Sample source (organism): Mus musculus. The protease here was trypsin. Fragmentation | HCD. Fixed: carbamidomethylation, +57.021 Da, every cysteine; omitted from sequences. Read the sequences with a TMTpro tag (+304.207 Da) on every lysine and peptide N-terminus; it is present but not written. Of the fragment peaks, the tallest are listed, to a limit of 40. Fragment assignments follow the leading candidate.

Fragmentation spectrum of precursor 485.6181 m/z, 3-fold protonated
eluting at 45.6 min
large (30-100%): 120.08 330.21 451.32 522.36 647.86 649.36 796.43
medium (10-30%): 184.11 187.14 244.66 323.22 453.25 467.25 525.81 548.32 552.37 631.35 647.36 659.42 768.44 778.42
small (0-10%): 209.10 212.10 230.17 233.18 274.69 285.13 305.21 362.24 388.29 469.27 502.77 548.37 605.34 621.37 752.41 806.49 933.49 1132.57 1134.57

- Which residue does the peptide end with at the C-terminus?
  That is lysine (K).

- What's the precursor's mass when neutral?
  1453.832 Da, i.e. (m/z − 1.00728) × 3.

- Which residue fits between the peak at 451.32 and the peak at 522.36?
  Observed 71.04, residue mass 71.04, matched to alanine (A).

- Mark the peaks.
  522.36 → y2
796.43 → b4
649.36 → b3
451.32 → y1
120.08 → imm(F)
330.21 → y3++
659.42 → y3
768.44 → a4
631.35 → b3-H2O
548.32 → b2
778.42 → b4-H2O
467.25 → b5++
305.21 → cleaved tag
209.10 → HA internal
362.24 → b1
933.49 → b5
502.77 → b6++
621.37 → a3
806.49 → y4
285.13 → FH internal

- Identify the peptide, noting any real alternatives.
  GWTFHAK
Chance of being right: 0.99

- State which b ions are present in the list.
  b1, b2, b3, b4, b5 and b6.

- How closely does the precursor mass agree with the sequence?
  theoretical_mz=485.6182; error=-0.2 ppm.

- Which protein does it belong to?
  CDP-diacylglycerol--glycerol-3-phosphate 3-phosphatidyltransferase, mitochondrial (Pgs1, Q8BHF7), residues 458 to 464.